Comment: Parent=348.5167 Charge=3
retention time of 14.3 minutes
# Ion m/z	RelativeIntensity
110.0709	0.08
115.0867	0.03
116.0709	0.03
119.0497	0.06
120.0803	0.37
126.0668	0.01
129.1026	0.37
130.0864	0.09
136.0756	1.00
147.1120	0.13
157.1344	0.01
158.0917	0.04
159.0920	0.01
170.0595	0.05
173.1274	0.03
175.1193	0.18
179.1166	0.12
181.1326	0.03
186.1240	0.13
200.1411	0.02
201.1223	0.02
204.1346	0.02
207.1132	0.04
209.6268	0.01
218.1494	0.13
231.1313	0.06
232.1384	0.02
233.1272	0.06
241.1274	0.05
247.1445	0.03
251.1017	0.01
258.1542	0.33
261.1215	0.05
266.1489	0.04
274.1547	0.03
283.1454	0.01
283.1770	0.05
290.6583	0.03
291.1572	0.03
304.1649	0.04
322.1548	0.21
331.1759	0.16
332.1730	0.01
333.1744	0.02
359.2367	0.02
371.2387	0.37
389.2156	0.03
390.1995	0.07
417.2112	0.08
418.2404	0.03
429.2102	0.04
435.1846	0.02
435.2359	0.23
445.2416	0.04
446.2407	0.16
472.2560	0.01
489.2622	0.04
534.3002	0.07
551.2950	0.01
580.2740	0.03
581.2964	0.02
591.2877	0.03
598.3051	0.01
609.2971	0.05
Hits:
- GKYPYIM[Oxidation]R - 0.98
Modifications: oxidation on M7 | Formula: C48H74N12O12S | Precursor mass error: +1.2 ppm | Intensity explained: 53% | Backbone bonds with an ion: 5 of 7 | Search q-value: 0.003 | Residues the ladder does not order: G1-K2, Y3-P4
Peak assignments: 175.1193: y1 | 322.1548: y2 | 435.2359: y3 | 598.3051: y4 | 186.1240: b2 | 446.2407: b4 | 158.0917: y1-NH3 | 258.1542: y2-CH4SO | 371.2387: y3-CH4SO | 534.3002: y4-CH4SO | 331.1759: b3-H2O | 429.2102: b4-NH3 | 591.2877: b5-H2O | 389.2156: internal-KYP | 136.0756: immonium Y

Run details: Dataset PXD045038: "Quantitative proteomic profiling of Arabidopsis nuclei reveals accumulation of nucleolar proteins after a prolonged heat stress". The sample was prepared from Arabidopsis thaliana. The study asks how heat stress changes the nuclear proteome of Arabidopsis seedlings. Nuclei were isolated from 15-day-old Col-0 seedlings at 22 °C, after 37 °C for 4 h or 24 h, and after 24 h recovery at 22 °C, with three biological replicates each, and analysed by label-free quantification. The sample: strain: Col-0; material: seedling nuclei; time: 15-day-old seedlings; medium: MS medium with 1% sucrose; extract: nuclear protein extract. Proteins were cut into peptides with trypsin. MS used: Q Exactive Plus.